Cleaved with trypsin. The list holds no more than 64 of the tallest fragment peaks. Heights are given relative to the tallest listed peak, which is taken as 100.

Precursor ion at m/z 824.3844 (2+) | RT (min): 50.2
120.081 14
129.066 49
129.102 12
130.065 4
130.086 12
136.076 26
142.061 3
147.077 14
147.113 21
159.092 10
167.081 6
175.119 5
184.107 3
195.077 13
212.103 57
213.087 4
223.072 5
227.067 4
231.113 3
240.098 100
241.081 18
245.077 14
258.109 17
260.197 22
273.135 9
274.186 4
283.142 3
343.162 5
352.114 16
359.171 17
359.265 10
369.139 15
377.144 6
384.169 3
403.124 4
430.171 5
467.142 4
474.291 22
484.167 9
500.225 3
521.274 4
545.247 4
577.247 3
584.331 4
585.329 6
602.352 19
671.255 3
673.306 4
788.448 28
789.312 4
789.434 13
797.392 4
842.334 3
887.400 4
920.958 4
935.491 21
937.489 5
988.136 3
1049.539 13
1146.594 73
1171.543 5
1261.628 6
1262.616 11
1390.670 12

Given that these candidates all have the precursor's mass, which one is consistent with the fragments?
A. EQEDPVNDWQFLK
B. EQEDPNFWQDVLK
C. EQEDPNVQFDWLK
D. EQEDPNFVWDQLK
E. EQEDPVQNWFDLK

Option B. b and y ions that find a matching peak: 7 for A, 11 for B, 8 for C, 9 for D and 7 for E.

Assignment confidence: 99%
Peak annotations:
| m/z | ion |
|---|---|
| 120.081 | imm F |
| 129.102 | y1-18 |
| 130.086 | y1-17 |
| 147.113 | y1 |
| 159.092 | imm W |
| 184.107 | int. PN-28 |
| 212.103 | int. PN |
| 213.087 | int. DP |
| 227.067 | int. ED-18 |
| 240.098 | b2-18 |
| 241.081 | b2-17 |
| 245.077 | int. ED |
| 258.109 | b2 |
| 260.197 | y2 |
| 343.162 | int. QDV |
| 359.171 | int. PNF |
| 359.265 | y3 |
| 369.139 | b3-18 |
| 430.171 | int. WQD |
| 474.291 | y4 |
| 484.167 | b4-18 |
| 545.247 | int. PNFW |
| 577.247 | int. FWQD |
| 584.331 | y5-18 |
| 585.329 | y5-17 |
| 602.352 | y5 |
| 673.306 | int. PNFWQ |
| 842.334 | b7-18 |
| 935.491 | y7 |
| 1049.539 | y8 |
| 1146.594 | y9 |
| 1261.628 | y10 |
| 1390.670 | y11 |